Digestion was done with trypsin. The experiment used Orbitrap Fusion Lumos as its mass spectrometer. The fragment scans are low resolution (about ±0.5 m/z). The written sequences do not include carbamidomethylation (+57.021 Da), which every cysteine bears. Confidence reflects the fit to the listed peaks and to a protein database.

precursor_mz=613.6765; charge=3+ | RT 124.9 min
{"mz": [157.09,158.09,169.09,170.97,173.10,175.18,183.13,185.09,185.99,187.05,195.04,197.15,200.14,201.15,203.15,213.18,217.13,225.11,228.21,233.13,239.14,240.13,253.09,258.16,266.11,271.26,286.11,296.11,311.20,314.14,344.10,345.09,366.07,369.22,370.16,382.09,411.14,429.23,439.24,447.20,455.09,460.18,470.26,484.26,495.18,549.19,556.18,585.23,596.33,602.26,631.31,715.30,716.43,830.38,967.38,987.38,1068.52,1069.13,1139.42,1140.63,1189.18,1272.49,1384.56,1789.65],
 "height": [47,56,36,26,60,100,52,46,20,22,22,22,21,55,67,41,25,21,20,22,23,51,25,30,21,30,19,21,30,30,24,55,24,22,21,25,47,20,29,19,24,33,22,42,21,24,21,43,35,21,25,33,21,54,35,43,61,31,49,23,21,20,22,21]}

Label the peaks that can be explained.
- y1, 175.18
- y9, 1068.52
- y7, 830.38
- y10, 1139.42
- b2, 157.09
- y8++, 484.26
- y8, 967.38
- y6, 715.30
- y4-H2O, 470.26
- y13+++, 495.18
- y5, 602.26
- a3, 228.21

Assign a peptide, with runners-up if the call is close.
* VGVTVLMATHDINLISR | 0.98

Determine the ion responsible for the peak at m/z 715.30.
m/z 715.30 represents y6, namely the last 6 residues (INLISR), charge 1+.

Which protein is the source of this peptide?
Cell division ATP-binding protein FtsE (ftsE, P0A9R9), residues 186 to 202.

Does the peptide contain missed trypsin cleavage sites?
Count: 0.

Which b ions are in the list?
b2.